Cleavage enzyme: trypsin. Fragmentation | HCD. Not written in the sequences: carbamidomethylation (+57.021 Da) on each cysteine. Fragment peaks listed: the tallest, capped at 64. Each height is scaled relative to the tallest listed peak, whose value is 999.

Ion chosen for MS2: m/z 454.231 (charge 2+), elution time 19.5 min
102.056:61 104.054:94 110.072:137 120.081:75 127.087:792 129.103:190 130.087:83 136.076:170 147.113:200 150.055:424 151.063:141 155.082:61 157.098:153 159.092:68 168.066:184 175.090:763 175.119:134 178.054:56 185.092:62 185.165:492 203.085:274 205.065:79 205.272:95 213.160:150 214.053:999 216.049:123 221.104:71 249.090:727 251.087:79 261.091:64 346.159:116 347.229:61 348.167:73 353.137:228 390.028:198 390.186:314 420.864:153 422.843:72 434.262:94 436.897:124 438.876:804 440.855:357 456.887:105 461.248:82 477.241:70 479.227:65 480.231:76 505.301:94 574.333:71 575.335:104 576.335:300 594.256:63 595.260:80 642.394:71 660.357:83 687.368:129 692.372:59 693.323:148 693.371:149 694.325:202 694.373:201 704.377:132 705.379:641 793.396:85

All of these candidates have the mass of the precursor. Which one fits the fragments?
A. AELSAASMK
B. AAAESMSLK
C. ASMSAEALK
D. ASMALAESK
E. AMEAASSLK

E - AMEAASSLK. The number of matched b and y ions is 1 for A, 2 for B, 1 for C, 1 for D and 7 for E.

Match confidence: 0.99
Annotation: y1 (147.113); y3 (347.229); y4 (434.262); y5 (505.301); y6 (576.335); y7 (705.379); b2 (203.085); y1-H2O (129.103); y1-NH3 (130.087); y7-H2O (687.368); a2 (175.090); immonium E (102.056); immonium M (104.054)